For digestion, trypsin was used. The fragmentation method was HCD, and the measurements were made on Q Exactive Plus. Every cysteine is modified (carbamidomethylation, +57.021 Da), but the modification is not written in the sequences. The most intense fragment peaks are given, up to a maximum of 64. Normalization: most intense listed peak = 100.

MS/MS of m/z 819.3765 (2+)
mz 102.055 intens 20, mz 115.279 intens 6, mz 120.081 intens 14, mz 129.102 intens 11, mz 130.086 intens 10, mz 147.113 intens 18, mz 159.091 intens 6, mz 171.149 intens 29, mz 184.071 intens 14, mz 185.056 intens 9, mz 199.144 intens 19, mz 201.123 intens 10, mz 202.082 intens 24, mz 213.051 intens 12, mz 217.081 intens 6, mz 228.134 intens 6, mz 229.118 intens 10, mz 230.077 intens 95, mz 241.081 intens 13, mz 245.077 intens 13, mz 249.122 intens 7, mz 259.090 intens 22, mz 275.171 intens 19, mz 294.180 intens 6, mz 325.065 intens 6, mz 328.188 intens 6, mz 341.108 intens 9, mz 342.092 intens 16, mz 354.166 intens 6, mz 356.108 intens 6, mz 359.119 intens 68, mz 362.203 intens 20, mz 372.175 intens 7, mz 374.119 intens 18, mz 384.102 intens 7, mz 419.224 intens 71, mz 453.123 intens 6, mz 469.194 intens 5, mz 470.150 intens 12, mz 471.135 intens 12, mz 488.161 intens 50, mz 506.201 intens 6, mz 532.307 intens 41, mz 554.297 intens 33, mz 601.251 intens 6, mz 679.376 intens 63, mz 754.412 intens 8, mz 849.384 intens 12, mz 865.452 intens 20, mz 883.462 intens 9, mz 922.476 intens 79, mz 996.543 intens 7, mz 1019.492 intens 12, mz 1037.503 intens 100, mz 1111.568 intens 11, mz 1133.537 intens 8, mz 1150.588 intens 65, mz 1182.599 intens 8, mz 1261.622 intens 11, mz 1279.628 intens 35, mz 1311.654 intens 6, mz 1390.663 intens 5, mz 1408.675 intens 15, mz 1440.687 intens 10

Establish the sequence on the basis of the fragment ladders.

Precursor m/z 819.3765 at 2+ works out to 1636.738 Da neutral mass.

y ladder from the C-terminus, baseline water + proton = 19.018:
y1 147.113: +128.095 = K
y? 275.171: +128.058 = tentatively Q, or A + G, order unknown
y? 362.203: +87.032 = S
y? 419.224: +57.021 = G
y? 532.307: +113.083 = L/I
y? 679.376: +147.069 = F
y? 865.452: +186.076 = W
y? 922.476: +57.024 = G
y? 1037.503: +115.027 = D
y? 1150.588: +113.085 = L/I
y? 1279.628: +129.040 = E
y? 1408.675: +129.047 = E
Last y ion to whole peptide (MH+): 229.07 = tentatively D + N, order unknown

b ions in order from the N-terminus, measured from a proton (1.007):
b2 230.077: +229.070 = tentatively D + N, order unknown
b3 359.119: +129.042 = E
b4 488.161: +129.042 = E
b5 601.251: +113.090 = L/I

Result: {229.070}EELDGWFLGS{128.058}K, incomplete where a mass is shown. Leu and Ile weigh the same, so both are written L.

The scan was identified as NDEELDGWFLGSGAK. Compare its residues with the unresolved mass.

ND weighs 229.070, for the gap of 229.070.
GA weighs 128.059, for the gap of 128.058.
Calculated mass 1636.737 Da; observed 1636.738 Da.

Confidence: confident, 99%
Peaks accounted for: 147.113 y1+, 275.171 y3+, 362.203 y4+, 419.224 y5+, 532.307 y6+, 679.376 y7+, 865.452 y8+, 922.476 y9+, 1037.503 y10+, 1150.588 y11+, 1279.628 y12+, 1408.675 y13+, 230.077 b2+, 359.119 b3+, 488.161 b4+, 601.251 b5+, 129.102 y1-H2O+, 130.086 y1-NH3+, 201.123 y2-NH3+, 1019.492 y10-H2O+, 1261.622 y12-H2O+, 1390.663 y13-H2O+, 213.051 b2-NH3+, 341.108 b3-H2O+, 342.092 b3-NH3+, 470.150 b4-H2O+, 471.135 b4-NH3+, 202.082 a2+, 217.081 DE-CO internal, 229.118 LD internal, 241.081 EE-H2O internal, 245.077 DE internal, 259.090 EE internal, 354.166 EEL-H2O internal, 356.108 DEE-H2O internal, 372.175 EEL internal, 374.119 DEE internal, 506.201 DGWF internal, 102.055 E immonium, 120.081 F immonium, 159.091 W immonium
Probable second peptide in the scan: VVEEADLESLPYFK (2+), giving 199.144 b2+, 294.180 y2+, 328.188 b3+, 554.297 y4+, 754.412 y6+, 996.543 y8+, 1111.568 y9+, 1182.599 y10+, 1440.687 y12+